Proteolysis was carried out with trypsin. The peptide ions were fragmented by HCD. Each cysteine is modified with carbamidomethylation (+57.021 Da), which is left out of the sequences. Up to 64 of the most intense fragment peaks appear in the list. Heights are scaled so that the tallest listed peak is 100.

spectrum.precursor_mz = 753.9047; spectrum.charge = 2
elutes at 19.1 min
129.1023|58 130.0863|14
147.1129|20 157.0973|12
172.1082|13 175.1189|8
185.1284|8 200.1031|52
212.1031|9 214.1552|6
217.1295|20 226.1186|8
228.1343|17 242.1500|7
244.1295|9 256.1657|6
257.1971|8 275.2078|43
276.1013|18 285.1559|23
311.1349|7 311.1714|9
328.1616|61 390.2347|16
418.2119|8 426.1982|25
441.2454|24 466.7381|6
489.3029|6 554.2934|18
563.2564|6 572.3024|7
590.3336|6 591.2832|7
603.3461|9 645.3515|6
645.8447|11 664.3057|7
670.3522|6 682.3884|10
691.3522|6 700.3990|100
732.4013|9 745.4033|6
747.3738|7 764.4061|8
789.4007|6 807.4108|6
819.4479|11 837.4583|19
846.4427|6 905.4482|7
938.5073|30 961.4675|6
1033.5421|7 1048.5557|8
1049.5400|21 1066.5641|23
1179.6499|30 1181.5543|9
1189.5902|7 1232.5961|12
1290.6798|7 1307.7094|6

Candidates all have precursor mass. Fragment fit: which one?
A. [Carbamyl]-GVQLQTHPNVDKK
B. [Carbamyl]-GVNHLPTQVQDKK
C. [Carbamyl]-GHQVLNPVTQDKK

Option A, [Carbamyl]-GVQLQTHPNVDKK. b and y ions matched to peaks: 18 for A, 6 for B and 5 for C.

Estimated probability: 0.99
Ion assignments:
147.1129 y1+
275.2078 y2+
390.2347 y3+
489.3029 y4+
603.3461 y5+
700.3990 y6+
837.4583 y7+
938.5073 y8+
1066.5641 y9+
1179.6499 y10+
590.3336 y10++
1307.7094 y11+
200.1031 b2+
328.1616 b3+
441.2454 b4+
670.3522 b6+
807.4108 b7+
1232.5961 b11+
129.1023 y1-H2O+
130.0863 y1-NH3+
257.1971 y2-H2O+
682.3884 y6-H2O+
819.4479 y7-H2O+
1048.5557 y9-H2O+
1049.5400 y9-NH3+
1290.6798 y11-NH3+
645.3515 y11-H2O++
645.8447 y11-NH3++
311.1349 b3-NH3+
789.4007 b7-H2O+
172.1082 a2+
212.1031 int PN
214.1552 int QL-CO
228.1343 int VQ
242.1500 int QL
244.1295 int DK
311.1714 int PNV
426.1982 int PNVD
554.2934 int PNVDK
Looks chimeric with: LAAAGYDVEKNNSR (2+, m/z 754.38): y1+ 175.1189, b2+ 185.1284, b3+ 256.1657, y6+ 747.3738, y7+ 846.4427, y8+ 961.4675, y10+ 1181.5543